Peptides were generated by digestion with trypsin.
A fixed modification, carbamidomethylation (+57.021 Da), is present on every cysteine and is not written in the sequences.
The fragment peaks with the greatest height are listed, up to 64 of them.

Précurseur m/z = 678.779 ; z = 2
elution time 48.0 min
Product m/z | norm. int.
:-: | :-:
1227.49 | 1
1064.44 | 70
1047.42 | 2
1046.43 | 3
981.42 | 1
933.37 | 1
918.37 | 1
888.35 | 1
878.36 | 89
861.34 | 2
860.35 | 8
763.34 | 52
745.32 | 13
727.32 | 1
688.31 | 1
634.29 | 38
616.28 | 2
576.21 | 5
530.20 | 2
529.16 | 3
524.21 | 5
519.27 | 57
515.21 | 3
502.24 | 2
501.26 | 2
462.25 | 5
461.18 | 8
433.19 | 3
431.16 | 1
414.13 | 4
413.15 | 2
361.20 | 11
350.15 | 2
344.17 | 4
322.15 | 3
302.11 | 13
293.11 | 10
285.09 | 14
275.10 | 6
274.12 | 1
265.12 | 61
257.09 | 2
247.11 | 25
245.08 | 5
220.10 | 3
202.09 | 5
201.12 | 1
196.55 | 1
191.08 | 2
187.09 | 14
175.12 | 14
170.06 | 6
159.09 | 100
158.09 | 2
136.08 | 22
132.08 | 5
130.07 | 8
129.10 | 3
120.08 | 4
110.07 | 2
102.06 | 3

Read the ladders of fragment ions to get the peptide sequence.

Charge 2+ and m/z 678.779 put the neutral mass of the precursor at 1355.543 Da.

The y ions, taken from the C-terminus, build up from water plus a proton (19.018):
y1 175.12: +156.10 = R
y2 361.20: +186.08 = W
y3 462.25: +101.05 = T
y4 519.27: +57.02 = G
y5 634.29: +115.02 = D
y6 763.34: +129.05 = E
y7 878.36: +115.02 = D
y8 1064.44: +186.08 = W
From the last y ion to the whole peptide (MH+): 292.11 = tentatively E + Y, order unknown

From these steps alone: <gap 292.11>WDEDGTWR.

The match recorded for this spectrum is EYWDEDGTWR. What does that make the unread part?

Gap 292.11 -> EY (292.106)
The whole peptide comes to 1355.542 Da, against 1355.543 measured.

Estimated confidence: very strong
Fragment assignments: a(1)+ (102.06), imm(Y) (136.08), y(1)-NH3+ (158.09), imm(W) (159.09), y(1)+ (175.12), internal DE (245.08), a(2)+ (265.12), internal WD-CO (274.12), b(2)-H2O+ (275.10), b(2)+ (293.11), internal WD (302.11), internal YW-CO (322.15), y(2)-NH3+ (344.17), internal YW (350.15), y(2)+ (361.20), internal WDE-H2O (413.15), internal WDE (431.16), b(3)-H2O+ (461.18), y(3)+ (462.25), y(4)-H2O+ (501.26), y(4)-NH3+ (502.24), y(4)+ (519.27), y(8)-NH3++ (524.21), b(4)-H2O+ (576.21), y(5)-H2O+ (616.28), y(5)+ (634.29), y(6)-H2O+ (745.32), y(6)+ (763.34), y(7)-H2O+ (860.35), y(7)-NH3+ (861.34), y(7)+ (878.36), y(8)-H2O+ (1046.43), y(8)-NH3+ (1047.42), y(8)+ (1064.44)